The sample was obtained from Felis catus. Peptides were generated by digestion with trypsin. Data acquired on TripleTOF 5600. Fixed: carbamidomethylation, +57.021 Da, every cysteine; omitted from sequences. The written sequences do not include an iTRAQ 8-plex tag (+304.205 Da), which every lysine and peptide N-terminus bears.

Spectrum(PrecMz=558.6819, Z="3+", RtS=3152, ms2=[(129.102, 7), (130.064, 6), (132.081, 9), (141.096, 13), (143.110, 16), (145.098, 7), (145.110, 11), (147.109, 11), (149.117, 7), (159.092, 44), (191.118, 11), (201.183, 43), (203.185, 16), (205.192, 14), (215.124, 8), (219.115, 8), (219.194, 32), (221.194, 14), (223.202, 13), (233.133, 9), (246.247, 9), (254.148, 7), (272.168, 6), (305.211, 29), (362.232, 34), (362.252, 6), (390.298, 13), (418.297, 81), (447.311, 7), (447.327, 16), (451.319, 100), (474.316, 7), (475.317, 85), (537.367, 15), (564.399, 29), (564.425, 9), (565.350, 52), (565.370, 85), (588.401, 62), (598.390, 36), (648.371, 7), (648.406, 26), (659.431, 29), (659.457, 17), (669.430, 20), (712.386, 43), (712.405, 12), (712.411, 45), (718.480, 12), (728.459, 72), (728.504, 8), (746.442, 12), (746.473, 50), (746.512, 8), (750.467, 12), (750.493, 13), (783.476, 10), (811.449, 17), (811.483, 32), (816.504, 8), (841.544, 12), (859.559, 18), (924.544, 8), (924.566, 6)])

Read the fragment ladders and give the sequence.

For precursor m/z 558.6819 and charge 3+: neutral mass 1673.024 Da.

The y series is read from the C-terminus and starts from water plus a proton (19.018):
y1 451.319: +432.301 = K(+304.21)
y2 564.399: +113.080 = L/I
y3 750.493: +186.094 = W
Going from the last y ion to the whole peptide (MH+): 923.54 = a stretch that the mass alone does not identify

The b-ion series, read from the N-terminus, with a start of 1.007 (one proton):
b1 418.297: +417.290 = L/I with the terminal +304.21
b2 565.370: +147.073 = F
b3 712.405: +147.035 = M(+15.99)
b4 811.483: +99.078 = V

Across the two ladders, b 811.483 to the complement of y 750.493: 113.06 = L/I

Record: peptide LFM(ox)VLWLK, matched; mass 1673.020 Da, calculated. The masses do not tell L from I, so that choice is not read from the ladders.

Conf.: 99%
Fragment assignments: imm W 159.092, tag ion 305.211, a1 390.298, b1 418.297, y1 451.319, a2 537.367, y2 564.399, b2 565.370, b3-64 648.406, b3 712.405, y3 750.493, a4 783.476, b4 811.483, b5 924.544